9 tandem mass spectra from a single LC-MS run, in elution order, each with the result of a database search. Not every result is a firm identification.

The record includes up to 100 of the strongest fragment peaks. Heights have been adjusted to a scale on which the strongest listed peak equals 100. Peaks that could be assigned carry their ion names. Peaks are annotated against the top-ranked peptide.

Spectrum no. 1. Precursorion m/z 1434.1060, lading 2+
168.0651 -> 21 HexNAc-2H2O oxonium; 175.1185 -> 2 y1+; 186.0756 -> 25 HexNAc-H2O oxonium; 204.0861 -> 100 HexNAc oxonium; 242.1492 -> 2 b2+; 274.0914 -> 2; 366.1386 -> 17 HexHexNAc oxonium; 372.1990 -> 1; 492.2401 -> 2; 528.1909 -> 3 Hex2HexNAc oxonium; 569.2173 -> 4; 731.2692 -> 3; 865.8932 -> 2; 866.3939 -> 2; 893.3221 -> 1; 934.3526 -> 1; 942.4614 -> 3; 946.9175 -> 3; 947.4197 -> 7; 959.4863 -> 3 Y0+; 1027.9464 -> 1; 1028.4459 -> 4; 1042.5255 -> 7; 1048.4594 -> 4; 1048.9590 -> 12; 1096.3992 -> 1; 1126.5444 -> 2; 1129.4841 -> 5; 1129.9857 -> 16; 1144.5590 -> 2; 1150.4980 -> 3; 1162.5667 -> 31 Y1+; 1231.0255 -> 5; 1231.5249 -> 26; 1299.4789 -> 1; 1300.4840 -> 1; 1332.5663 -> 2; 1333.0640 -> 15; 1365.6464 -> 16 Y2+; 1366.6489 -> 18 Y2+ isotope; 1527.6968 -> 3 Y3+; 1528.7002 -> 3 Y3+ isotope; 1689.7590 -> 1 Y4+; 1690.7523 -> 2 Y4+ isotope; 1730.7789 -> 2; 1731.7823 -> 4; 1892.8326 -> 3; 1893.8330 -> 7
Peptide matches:
1) LQLSNDN(HexNAc7Hex3)R | probable, 90%
Matched intensity: 61% | Backbone bonds with an ion: 2 of 7 | Precursor neutral mass: 2866.197 Da

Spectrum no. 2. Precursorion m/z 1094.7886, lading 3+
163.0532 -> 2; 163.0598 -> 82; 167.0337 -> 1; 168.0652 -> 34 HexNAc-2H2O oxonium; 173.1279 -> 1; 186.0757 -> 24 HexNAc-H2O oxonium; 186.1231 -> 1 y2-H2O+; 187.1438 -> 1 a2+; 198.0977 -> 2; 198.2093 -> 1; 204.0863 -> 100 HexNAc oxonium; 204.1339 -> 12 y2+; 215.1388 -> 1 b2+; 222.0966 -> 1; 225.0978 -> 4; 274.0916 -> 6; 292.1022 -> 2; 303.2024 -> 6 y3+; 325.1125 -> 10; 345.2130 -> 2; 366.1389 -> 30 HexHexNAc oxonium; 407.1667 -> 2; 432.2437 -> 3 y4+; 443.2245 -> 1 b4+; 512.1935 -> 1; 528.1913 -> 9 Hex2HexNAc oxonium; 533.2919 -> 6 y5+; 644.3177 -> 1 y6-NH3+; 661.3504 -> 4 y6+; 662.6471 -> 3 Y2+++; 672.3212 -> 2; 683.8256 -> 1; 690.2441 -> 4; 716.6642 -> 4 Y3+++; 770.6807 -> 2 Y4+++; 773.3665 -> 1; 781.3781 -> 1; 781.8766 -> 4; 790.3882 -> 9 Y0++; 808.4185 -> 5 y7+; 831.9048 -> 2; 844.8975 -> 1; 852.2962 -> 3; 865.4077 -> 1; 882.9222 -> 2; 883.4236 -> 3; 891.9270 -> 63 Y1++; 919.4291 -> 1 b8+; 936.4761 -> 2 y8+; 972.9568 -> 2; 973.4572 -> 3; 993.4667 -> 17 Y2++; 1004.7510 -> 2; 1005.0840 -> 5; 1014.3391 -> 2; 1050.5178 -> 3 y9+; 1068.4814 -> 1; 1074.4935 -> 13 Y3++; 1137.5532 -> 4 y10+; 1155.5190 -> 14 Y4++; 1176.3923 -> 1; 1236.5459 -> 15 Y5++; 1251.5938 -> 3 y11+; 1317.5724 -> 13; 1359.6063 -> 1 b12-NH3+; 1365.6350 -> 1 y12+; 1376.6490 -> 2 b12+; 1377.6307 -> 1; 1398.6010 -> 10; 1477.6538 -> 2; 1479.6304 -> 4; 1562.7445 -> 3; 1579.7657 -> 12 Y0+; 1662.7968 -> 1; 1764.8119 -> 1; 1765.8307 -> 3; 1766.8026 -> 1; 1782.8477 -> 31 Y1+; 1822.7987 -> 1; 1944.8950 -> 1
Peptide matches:
1) LTNNSNQFQTEVGK, glycosylated (about 1703 Da of glycan, composition uncertain) | probable, 90%
Precursor neutral mass: 3281.344 Da

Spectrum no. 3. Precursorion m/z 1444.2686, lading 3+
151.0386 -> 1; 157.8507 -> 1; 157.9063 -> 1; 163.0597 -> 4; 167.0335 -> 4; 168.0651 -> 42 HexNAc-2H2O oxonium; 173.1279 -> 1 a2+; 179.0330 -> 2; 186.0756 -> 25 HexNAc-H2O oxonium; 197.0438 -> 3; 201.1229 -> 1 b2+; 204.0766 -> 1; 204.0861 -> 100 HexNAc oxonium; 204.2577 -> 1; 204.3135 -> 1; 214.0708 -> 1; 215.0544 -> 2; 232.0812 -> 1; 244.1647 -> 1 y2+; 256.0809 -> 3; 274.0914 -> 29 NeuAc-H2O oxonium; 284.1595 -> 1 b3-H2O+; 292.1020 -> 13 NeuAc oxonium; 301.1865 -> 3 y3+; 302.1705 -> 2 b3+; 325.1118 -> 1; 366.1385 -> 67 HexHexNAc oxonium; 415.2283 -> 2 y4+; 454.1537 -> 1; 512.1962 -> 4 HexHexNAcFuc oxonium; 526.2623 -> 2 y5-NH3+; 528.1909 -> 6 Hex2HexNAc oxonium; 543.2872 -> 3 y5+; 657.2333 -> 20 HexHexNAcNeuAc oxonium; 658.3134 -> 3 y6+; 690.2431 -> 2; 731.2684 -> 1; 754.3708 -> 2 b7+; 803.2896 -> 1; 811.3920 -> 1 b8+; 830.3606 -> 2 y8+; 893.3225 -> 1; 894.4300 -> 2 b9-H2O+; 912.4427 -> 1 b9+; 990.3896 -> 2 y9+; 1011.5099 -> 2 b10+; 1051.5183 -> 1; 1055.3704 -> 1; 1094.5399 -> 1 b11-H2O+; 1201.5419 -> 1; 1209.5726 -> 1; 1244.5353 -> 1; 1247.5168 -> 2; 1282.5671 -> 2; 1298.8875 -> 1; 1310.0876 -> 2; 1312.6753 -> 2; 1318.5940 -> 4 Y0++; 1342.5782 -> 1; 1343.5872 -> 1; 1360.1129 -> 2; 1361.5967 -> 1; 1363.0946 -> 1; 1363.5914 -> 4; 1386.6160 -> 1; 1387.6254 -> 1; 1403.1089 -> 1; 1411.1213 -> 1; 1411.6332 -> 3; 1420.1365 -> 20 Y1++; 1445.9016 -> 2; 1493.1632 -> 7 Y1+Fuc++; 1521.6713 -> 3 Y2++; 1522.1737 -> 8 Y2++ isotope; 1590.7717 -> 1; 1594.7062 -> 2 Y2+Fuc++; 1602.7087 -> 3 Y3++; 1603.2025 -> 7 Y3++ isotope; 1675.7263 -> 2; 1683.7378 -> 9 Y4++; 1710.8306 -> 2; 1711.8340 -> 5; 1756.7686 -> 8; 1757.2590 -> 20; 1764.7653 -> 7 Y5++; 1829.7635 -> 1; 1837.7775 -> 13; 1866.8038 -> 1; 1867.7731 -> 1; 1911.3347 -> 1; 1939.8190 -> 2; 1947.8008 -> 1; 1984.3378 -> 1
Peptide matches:
1) TVTISDHGTVTYN(HexNAc3Hex4Fuc1NeuAc1)GSIC(cam)GDDQNGPK | probable, 90%
Matched intensity: 76% | Backbone bonds with an ion: 13 of 24 | Precursor neutral mass: 4329.784 Da

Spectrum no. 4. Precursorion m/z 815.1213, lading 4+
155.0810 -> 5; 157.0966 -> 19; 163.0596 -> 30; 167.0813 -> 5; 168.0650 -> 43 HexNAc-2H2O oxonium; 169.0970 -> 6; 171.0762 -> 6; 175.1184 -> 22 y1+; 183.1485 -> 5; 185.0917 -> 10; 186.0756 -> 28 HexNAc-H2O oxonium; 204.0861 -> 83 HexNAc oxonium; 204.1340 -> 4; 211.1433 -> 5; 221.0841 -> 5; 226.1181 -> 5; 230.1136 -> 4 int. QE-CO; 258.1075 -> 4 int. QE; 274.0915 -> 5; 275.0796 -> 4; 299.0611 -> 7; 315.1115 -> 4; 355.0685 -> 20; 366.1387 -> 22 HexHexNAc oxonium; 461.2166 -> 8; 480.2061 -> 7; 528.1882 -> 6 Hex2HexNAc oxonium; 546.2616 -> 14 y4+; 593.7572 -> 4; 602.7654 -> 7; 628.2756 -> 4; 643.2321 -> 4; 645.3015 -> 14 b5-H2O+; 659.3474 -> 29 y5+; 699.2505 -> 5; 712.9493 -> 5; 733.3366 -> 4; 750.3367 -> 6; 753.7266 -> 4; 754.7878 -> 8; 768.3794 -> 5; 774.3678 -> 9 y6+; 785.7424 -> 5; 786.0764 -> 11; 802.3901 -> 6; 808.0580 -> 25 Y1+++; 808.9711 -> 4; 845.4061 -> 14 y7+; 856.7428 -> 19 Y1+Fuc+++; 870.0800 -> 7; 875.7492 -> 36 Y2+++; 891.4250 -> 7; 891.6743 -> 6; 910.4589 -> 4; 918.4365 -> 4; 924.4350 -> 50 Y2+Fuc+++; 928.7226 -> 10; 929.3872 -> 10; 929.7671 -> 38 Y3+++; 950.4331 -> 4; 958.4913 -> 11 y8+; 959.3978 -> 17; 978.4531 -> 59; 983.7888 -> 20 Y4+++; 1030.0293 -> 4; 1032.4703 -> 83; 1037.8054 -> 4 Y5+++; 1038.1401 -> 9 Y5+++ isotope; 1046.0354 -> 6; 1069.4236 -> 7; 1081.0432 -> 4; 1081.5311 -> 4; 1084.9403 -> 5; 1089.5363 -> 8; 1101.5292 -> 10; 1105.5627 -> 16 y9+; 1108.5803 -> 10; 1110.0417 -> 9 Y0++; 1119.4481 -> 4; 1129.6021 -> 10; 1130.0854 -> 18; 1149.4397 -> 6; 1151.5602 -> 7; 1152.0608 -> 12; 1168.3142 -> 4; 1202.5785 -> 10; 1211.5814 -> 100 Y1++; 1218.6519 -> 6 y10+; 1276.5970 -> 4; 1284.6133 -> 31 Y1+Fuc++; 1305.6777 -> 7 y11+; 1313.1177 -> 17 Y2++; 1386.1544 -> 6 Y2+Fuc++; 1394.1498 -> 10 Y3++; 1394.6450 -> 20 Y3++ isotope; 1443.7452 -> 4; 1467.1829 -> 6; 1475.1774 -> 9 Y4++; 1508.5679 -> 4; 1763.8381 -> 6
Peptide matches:
1) EDVYRN(HexNAc2Hex3Fuc1)HSIFLADINQER | probable, 90%
Matched intensity: 55% | Backbone bonds with an ion: 9 of 17 | Precursor neutral mass: 3256.456 Da

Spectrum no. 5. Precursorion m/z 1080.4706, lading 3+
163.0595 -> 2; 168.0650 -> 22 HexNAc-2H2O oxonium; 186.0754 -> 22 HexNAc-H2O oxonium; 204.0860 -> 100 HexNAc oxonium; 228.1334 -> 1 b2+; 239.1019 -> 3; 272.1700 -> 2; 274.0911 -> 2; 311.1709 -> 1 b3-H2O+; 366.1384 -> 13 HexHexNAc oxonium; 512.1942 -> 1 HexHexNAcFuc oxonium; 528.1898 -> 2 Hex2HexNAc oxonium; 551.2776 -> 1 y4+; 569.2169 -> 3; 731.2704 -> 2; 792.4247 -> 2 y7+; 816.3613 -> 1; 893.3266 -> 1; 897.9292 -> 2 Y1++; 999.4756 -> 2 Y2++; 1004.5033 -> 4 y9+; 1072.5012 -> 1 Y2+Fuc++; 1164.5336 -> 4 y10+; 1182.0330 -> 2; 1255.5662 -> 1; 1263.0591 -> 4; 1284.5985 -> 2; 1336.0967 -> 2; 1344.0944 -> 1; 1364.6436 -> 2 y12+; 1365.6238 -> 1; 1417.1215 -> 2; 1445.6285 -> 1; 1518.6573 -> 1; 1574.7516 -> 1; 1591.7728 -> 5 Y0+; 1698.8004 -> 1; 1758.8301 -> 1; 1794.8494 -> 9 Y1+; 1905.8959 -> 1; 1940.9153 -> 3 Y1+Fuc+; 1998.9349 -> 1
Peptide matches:
1) N(HexNAc5Hex3Fuc1)LTVC(cam)PDGALFEQK | probable, 90%
Matched intensity: 82% | Backbone bonds with an ion: 5 of 13 | Precursor neutral mass: 3238.390 Da

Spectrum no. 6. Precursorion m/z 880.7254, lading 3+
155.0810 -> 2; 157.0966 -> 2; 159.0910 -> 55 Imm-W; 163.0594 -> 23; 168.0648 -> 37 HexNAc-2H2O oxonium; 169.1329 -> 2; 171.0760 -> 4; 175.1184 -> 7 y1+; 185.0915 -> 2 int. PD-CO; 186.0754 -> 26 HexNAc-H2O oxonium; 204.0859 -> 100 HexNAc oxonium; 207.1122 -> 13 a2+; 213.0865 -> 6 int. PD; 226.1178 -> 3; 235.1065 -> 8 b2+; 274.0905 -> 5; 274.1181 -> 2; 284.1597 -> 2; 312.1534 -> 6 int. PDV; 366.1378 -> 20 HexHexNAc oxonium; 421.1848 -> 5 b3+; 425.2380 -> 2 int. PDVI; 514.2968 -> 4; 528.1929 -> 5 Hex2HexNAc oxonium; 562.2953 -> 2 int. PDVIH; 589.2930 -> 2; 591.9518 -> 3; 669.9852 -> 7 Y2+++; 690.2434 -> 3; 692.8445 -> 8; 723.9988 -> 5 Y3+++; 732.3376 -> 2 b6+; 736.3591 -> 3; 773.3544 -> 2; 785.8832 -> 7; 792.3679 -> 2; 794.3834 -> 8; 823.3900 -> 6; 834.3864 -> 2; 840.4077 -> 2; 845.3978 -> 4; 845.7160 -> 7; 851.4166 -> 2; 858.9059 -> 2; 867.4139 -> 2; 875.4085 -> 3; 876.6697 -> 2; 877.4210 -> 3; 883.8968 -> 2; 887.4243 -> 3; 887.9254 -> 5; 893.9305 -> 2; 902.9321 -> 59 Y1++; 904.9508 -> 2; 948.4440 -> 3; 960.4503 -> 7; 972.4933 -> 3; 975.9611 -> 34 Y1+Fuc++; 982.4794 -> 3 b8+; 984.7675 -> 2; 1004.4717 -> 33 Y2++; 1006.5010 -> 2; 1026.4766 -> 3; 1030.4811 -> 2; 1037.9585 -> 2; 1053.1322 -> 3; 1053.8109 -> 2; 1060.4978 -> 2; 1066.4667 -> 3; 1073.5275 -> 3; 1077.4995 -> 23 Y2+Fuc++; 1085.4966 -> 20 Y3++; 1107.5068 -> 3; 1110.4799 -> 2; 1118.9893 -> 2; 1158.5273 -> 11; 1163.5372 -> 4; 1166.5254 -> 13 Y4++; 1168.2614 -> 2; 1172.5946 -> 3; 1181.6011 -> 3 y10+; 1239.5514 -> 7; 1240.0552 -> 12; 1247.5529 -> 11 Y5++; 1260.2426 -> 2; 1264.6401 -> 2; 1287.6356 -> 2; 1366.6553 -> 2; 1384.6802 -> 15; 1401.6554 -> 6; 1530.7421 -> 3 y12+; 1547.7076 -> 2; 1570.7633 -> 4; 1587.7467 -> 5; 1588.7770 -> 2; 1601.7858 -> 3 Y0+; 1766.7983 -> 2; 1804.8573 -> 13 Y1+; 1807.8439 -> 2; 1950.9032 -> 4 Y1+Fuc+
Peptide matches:
1) AYWPDVIHSFPN(HexNAc2Hex3Fuc1)R | probable, 90%
Matched intensity: 67% | Backbone bonds with an ion: 6 of 12 | Precursor neutral mass: 2639.154 Da

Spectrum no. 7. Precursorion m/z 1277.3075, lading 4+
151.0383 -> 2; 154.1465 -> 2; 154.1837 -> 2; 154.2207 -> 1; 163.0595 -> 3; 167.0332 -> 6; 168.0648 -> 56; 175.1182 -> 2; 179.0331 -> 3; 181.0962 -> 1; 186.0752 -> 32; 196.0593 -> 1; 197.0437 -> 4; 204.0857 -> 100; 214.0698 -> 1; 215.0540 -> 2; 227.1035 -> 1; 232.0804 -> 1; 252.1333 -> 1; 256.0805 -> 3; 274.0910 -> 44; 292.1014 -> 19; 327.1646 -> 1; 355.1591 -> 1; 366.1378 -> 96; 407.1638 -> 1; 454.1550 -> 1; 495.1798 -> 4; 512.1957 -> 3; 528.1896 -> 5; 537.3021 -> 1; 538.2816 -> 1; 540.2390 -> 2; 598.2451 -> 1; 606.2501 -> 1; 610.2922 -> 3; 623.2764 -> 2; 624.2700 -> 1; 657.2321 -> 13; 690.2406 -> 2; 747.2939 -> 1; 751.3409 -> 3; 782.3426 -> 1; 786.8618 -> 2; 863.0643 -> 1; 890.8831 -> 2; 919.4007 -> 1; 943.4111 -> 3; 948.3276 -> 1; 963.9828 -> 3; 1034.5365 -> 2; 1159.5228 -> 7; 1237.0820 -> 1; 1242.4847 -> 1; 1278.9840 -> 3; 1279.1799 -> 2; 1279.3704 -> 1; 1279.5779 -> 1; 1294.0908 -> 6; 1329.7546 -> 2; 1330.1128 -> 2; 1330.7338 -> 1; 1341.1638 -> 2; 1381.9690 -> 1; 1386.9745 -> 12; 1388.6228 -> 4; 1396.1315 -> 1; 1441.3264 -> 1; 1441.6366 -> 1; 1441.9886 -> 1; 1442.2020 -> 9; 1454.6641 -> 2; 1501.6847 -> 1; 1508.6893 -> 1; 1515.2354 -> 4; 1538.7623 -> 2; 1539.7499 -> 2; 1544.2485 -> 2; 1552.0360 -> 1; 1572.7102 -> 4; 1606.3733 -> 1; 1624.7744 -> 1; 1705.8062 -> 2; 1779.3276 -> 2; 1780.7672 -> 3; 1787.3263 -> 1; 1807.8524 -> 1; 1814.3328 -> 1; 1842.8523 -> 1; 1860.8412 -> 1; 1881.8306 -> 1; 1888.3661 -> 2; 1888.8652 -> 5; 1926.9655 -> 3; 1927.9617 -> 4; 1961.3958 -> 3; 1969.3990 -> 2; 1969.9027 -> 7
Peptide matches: none found
Precursor neutral mass: 5105.201 Da

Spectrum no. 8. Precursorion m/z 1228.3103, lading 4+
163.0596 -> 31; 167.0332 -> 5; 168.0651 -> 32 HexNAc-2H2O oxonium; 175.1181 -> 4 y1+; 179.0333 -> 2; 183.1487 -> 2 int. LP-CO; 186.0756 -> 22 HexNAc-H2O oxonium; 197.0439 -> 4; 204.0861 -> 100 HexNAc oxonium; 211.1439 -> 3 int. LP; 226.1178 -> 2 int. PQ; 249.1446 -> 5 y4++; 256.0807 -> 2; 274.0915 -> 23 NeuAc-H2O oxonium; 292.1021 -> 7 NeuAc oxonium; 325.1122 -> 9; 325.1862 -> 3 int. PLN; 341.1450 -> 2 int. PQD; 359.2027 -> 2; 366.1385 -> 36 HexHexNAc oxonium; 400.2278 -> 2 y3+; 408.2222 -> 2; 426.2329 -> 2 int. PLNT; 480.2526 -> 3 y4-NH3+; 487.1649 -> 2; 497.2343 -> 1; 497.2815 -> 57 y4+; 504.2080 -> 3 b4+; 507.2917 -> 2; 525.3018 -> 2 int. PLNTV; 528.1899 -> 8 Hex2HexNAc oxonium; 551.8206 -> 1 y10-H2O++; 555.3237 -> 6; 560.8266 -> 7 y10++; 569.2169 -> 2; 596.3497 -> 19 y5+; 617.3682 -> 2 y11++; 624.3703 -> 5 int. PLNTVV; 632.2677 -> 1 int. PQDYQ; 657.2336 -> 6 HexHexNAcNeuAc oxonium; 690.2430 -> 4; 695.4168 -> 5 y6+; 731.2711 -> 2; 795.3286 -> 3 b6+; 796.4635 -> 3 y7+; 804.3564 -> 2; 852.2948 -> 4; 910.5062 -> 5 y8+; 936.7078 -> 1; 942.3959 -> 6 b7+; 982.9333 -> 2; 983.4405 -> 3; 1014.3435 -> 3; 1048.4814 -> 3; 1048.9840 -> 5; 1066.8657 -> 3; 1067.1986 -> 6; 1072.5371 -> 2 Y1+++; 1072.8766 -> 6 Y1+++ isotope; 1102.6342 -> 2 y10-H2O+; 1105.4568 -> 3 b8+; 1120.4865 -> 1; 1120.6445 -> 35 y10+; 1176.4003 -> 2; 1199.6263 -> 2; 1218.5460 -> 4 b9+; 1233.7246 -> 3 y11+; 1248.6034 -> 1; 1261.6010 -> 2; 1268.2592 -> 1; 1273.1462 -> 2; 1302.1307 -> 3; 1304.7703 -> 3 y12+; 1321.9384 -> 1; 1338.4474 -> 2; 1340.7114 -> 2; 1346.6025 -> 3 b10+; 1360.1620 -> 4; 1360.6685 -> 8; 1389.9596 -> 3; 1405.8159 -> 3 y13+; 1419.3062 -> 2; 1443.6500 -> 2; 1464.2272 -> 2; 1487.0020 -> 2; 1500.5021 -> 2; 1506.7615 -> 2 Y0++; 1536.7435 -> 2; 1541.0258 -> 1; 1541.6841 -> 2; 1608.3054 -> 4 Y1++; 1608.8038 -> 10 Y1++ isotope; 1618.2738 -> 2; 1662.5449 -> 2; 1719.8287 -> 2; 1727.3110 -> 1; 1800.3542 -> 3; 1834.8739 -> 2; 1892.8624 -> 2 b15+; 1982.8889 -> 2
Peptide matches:
1) YPQDYQFYIQNFTALPLNTVVPPQR, glycosylated (about 1898 Da of glycan, composition uncertain) | probable, 90%
Precursor neutral mass: 4909.212 Da

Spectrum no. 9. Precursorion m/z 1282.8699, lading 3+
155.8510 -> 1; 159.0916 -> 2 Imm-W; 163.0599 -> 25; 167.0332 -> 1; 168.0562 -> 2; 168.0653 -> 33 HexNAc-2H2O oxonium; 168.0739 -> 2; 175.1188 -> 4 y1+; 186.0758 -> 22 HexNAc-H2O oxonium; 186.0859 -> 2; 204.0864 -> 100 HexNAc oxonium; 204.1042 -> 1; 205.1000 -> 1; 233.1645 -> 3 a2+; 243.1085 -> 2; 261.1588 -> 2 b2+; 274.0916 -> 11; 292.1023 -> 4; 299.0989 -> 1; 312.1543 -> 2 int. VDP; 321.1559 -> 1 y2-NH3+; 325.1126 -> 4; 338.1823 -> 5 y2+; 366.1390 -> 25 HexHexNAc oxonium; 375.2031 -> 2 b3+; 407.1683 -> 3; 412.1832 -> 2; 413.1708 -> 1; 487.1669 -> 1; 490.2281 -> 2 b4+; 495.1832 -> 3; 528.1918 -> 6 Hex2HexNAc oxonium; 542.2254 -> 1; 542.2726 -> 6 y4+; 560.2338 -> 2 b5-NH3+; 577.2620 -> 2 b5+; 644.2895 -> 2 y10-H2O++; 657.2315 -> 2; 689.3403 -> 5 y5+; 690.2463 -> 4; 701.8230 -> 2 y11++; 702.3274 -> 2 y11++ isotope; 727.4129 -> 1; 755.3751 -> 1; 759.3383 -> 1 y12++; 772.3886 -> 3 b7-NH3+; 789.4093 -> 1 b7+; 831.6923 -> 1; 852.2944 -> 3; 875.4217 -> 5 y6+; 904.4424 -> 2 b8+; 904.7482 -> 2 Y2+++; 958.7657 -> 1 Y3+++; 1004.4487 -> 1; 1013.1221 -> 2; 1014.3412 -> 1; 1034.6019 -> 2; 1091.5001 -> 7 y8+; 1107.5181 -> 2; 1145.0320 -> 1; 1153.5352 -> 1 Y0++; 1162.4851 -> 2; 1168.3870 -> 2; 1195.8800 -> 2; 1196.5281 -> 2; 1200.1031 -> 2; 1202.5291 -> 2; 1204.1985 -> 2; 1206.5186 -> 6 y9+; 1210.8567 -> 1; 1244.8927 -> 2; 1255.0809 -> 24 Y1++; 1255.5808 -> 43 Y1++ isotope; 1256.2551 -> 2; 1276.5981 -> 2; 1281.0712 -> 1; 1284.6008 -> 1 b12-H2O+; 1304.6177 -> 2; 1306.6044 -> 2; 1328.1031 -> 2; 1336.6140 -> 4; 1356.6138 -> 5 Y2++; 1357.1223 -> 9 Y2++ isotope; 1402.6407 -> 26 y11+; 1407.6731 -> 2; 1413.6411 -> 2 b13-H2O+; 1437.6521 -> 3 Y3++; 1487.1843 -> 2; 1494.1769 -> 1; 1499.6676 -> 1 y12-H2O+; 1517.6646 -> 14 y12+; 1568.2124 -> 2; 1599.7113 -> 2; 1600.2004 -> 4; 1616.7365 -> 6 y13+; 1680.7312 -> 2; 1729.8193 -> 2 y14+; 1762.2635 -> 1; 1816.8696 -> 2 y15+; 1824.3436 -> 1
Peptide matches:
1) FLNDSIVDPVDSEWFGFYR, glycosylated (about 1541 Da of glycan, composition uncertain) | probable, 90%
Precursor neutral mass: 3845.588 Da

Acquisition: Cleaved with trypsin. The fragmentation method was HCD.